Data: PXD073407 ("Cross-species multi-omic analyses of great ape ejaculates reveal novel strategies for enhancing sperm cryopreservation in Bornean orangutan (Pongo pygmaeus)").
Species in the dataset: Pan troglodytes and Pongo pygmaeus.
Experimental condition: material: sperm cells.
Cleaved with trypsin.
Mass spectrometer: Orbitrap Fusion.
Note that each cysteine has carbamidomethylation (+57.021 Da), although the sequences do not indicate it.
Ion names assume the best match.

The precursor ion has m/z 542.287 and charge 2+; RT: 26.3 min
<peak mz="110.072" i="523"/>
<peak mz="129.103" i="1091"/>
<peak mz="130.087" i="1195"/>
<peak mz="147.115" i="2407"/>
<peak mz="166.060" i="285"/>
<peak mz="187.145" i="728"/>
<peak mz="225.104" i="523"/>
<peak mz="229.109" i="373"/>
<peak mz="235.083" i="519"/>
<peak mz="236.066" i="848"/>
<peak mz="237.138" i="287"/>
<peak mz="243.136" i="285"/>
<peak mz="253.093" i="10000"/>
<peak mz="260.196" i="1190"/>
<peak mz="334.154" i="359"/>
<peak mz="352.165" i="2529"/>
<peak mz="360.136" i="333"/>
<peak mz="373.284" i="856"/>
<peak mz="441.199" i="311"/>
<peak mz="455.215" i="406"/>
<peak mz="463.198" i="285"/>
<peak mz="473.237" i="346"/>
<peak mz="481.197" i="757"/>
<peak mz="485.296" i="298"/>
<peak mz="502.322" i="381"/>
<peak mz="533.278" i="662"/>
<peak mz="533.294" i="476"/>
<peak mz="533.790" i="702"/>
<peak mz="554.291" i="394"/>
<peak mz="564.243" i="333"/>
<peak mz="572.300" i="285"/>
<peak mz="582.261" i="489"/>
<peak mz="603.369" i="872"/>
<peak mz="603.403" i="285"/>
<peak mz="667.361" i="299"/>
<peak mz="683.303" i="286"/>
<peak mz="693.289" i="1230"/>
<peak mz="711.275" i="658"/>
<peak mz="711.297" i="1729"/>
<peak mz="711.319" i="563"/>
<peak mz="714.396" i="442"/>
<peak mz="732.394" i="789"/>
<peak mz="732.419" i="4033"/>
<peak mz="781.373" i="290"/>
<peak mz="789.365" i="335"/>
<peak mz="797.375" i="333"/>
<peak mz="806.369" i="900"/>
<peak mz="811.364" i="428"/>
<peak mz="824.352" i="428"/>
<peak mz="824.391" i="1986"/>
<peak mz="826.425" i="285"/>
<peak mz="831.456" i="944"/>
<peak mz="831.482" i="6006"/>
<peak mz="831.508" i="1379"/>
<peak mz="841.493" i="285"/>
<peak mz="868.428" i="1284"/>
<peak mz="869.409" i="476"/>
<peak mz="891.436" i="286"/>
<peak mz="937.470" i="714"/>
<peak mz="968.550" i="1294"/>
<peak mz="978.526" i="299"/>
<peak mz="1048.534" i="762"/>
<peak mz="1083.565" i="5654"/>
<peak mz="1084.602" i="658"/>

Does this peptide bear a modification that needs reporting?
Nope.

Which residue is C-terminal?
The residue is lysine (K).

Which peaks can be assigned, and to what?
147.115,y(1) +K
260.196,y(2) +L
373.284,y(3) +L
502.322,y(4) +E
603.369,y(5) +T
732.419,y(6) +E
831.482,y(7) +V
968.550,y(8) +H
253.093,b(2) +DH
352.165,b(3) +V
481.197,b(4) +E
582.261,b(5) +T
711.297,b(6) +E
824.391,b(7) +L
937.470,b(8) +L
129.103,y(1)-18
130.087,y(1)-17
485.296,y(4)-17
714.396,y(6)-18
235.083,b(2)-18
334.154,b(3)-18
463.198,b(4)-18
564.243,b(5)-18
693.289,b(6)-18
806.369,b(7)-18
225.104,a(2)
683.303,a(6)
533.278,precursor-18^2+
237.138,internal HV
243.136,internal EL
110.072,H immonium

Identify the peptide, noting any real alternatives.
DHVETELLK
ID confidence: 99%

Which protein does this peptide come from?
Tektin (TEKT4, A0A2I3RV37, Pan troglodytes), residues 158 to 166; the same sequence is also encoded elsewhere (other genes: 1).